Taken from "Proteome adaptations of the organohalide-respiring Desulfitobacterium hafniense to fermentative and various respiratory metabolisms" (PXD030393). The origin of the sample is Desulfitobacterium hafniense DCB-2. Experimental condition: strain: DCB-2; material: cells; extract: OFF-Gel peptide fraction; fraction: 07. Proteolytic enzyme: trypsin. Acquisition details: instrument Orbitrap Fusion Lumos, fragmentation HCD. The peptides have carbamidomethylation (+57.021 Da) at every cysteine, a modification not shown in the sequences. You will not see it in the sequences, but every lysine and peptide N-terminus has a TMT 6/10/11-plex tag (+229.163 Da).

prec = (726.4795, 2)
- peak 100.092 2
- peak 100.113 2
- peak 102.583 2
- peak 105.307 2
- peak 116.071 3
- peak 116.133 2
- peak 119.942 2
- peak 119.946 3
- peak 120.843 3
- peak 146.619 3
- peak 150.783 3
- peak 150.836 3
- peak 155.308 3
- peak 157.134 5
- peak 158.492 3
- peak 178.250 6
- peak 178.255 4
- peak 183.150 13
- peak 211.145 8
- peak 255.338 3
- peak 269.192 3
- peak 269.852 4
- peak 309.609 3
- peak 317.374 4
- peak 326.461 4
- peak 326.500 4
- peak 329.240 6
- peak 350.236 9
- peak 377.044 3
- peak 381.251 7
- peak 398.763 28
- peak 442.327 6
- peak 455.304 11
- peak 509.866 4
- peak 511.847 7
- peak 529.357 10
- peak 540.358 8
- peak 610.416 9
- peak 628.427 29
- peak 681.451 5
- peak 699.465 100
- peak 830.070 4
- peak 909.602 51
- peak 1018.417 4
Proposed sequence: VLSVAPLLGAAIV (very high, 99%)
Molecular formula: C66[13C]4H123N14[15N]O17 | Matched intensity: 61% | Bonds covered: 6 of 12 | From protein: Ribose-phosphate pyrophosphokinase (prs, B8FY56) | Position in protein: 288-300 | Organism: Desulfitobacterium hafniense | Observed mass: 1450.944 Da
Peak identities: 183.150 internal-PL-CO | 211.145 internal-PL | 329.240 b1 | 381.251 internal-VAPL | 442.327 b2 | 529.357 b3 | 610.416 b4-H2O | 628.427 b4 | 681.451 b5-H2O | 699.465 b5 | 909.602 b7